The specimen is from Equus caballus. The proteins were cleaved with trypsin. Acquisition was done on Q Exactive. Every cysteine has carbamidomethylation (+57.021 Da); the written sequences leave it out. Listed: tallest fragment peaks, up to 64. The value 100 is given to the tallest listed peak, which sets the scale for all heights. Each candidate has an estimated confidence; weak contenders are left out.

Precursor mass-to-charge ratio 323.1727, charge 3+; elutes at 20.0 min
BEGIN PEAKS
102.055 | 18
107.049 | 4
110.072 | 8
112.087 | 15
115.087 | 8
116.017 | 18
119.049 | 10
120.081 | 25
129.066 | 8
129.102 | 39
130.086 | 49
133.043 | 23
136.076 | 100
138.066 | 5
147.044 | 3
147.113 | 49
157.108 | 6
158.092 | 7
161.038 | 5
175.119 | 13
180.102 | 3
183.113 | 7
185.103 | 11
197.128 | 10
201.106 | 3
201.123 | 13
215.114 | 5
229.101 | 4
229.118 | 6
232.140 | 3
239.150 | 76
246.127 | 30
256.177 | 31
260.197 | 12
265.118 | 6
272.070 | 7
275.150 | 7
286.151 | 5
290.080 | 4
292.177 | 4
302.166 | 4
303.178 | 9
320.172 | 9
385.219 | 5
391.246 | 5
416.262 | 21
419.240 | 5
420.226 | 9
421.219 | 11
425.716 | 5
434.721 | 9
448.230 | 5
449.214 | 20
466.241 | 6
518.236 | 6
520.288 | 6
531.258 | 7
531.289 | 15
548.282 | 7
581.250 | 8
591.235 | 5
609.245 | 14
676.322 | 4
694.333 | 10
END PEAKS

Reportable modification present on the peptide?
None to report.

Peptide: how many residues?
Residue count: 7.

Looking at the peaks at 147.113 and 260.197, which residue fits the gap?
It works out to 113.084, which fits leucine or isoleucine (L/I) (residue mass 113.084).

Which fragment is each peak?
147.113: y1 | 260.197: y2 | 420.226: y3 | 434.721: y6²⁺ | 256.177: b2 | 419.240: b3 | 548.282: b4 | 129.102: y1-H2O | 130.086: y1-NH3 | 425.716: y6-H2O²⁺ | 239.150: b2-NH3 | 120.081: b2-NH3²⁺ | 531.258: b4-NH3 | 391.246: a3 | 520.288: a4 | 272.070: internal EC-H2O | 290.080: internal EC | 292.177: internal RY-CO | 320.172: internal RY | 449.214: internal RYE | 609.245: internal RYEC | 102.055: imm. E | 112.087: imm. R-NH3 | 133.043: imm. C(cam) | 136.076: imm. Y

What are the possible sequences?
VRYECIK 0.90

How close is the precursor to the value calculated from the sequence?
The theoretical value, m/z 323.1725, yields a relative error of +0.6 ppm.

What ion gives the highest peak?
You are looking at imm. Y at m/z 136.076, which corresponds to the immonium ion of tyrosine.

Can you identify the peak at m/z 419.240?
Ion b3 is the peak at m/z 419.240: the first 3 residues (VRY), charge 1+.